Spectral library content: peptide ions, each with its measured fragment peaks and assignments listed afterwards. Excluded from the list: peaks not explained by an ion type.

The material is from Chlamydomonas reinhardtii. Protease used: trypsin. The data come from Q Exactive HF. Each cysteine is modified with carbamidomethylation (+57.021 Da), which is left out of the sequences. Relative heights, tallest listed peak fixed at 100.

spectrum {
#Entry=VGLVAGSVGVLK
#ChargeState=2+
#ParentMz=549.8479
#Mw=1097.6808
(129.102,13) a2
(130.086,4) y1-NH3
(147.113,10) y1
(228.136,4) int. VAG
(260.196,8) y2
(270.182,23) b3
(341.217,8) int. GLVA
(416.288,15) y4
(659.407,53) y7
(730.444,100) y8
(829.510,39) y9
}
Chance of being right: 99%

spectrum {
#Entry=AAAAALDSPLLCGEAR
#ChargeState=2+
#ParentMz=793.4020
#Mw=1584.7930
(143.081,2) b2
(175.119,4) y1
(201.123,2) int. LD-CO
(214.118,9) b3
(229.118,1) int. LD
(246.157,2) y2
(257.160,2) a4
(285.155,12) b4
(328.197,8) a5
(356.192,7) b5
(651.327,2) y12(2+)
(705.338,10) y6
(915.470,43) y8
(1002.504,100) y9
(1117.527,99) y10
(1230.605,76) y11
(1301.652,44) y12
}
Chance of being right: 98%